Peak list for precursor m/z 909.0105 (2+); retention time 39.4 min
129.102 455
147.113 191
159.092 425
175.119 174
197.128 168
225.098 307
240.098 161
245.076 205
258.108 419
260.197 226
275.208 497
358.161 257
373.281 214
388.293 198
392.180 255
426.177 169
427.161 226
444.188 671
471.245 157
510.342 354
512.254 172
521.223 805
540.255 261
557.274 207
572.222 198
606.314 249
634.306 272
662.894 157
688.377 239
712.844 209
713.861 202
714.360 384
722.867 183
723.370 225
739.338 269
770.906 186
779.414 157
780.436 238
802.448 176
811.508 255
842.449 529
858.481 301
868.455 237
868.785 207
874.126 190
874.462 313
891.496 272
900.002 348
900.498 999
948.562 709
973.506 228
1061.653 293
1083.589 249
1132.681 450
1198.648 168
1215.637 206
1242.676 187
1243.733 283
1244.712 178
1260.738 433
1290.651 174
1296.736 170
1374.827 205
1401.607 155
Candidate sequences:
1. QEWIQAIHSTIHLLK | almost certain
PTMs: none | Elemental formula: C84H133N23O22 | Theoretical neutral mass: 1815.9996 Da | Precursor mass error: +3.8 ppm | Explained intensity: 52% | Bond coverage: 11 of 14 | Protein: Switch-associated protein 70 (SWAP70, Q9UH65) | Residues: 295-309 | Organism: Homo sapiens | Precursor neutral mass: 1816.006 Da | Residues the ladder does not order: Q1-E2, S9-I11
What each peak is:
129.102  y1-H2O
147.113  y1
159.092  imm(W)
225.098  HS internal
240.098  b2-H2O
258.108  b2
260.197  y2
373.281  y3
426.177  b3-H2O
427.161  b3-NH3
444.188  b3
510.342  y4
557.274  b4
713.861  b12-H2O++
714.360  b12-NH3++
722.867  b12++
723.370  b12++ isotope
739.338  b6-NH3
770.906  b13-NH3++
779.414  b13++
811.508  y7
900.002  precursor-H2O++
900.498  precursor-NH3++
948.562  y8
1061.653  y9
1132.681  y10
1243.733  y11-NH3
1260.738  y11
1290.651  b11-NH3

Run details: Sampled organism(s): Homo sapiens. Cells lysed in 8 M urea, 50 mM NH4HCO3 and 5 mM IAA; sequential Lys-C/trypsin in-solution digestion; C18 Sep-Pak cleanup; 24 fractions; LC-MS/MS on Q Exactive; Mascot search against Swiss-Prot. Conditions of this sample: run type: fraction series; strain: MHCC97H; material: cells; health: hepatocellular carcinoma; method: Q Exactive, data-dependent LC-MS/MS; fraction: fraction 19. Method used for fragmentation: HCD.